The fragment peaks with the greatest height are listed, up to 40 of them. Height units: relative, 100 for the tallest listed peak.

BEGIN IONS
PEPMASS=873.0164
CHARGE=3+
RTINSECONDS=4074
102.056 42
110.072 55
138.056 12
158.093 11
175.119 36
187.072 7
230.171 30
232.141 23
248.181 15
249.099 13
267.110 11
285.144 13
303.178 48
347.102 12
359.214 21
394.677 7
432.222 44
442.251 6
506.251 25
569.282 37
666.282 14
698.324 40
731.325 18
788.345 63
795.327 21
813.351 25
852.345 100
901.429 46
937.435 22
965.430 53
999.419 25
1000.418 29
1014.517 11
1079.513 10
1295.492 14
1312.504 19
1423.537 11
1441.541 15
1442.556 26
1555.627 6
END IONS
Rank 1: (tmt)-EM(ox)C(cam)EGLLEES(ph)DGEDEHEAGR - 0.99
Calculated mass: 2616.0196 Da
Precursor error: +3.0 ppm
Intensity explained: 93%
Protein match: Ribosome biogenesis protein NOP53 (Nop53, Q8BK35)
Organism: Mus musculus
Order not shown by the fragments: L7-D11, G12-E13
Assignments:
* 102.056 = imm E
* 110.072 = imm H
* 158.093 = y1-NH3
* 175.119 = y1
* 187.072 = int EG
* 230.171 = cleaved tag
* 232.141 = y2
* 249.099 = int EH-H2O
* 267.110 = int EH
* 285.144 = y5(2+)
* 303.178 = y3
* 347.102 = int C(cam)EG
* 359.214 = b1
* 432.222 = y4
* 442.251 = b2-CH4SO
* 506.251 = b2
* 569.282 = y5
* 666.282 = b3
* 698.324 = y6
* 731.325 = b4-CH4SO
* 788.345 = b5-CH4SO
* 795.327 = b4
* 813.351 = y7
* 852.345 = b5
* 901.429 = b6-CH4SO
* 937.435 = a6
* 965.430 = b6
* 999.419 = y9
* 1000.418 = y9 13C
* 1014.517 = b7-CH4SO
* 1312.504 = y12-H3PO4
* 1441.541 = y13-H3PO4
* 1442.556 = y13-H3PO4 13C

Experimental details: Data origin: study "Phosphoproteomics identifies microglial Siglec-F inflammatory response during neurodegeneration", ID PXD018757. Organism: Mus musculus. Sample conditions: method: TMT labelled, phosphopeptide enrichment, LC-MS/MS. Digested with trypsin. Ions fragmented via HCD.